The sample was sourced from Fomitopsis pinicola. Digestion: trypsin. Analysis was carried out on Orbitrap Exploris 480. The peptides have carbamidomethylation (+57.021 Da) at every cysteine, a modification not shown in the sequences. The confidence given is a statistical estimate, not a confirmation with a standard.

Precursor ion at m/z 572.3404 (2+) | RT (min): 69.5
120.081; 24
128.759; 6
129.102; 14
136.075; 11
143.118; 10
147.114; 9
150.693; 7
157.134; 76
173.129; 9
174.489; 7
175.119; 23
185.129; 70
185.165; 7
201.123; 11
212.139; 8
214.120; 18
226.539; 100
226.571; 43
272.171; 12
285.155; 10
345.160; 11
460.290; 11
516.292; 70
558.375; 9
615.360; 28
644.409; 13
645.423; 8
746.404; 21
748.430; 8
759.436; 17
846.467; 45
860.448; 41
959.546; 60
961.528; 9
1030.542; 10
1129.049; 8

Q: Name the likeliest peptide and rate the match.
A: AILSDAIALTR [0.99]

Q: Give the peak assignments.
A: a2 157.13, b2 185.13, y9 959.55, y8 846.47, y1 175.12, y7 759.44, y6 644.41, y4 460.29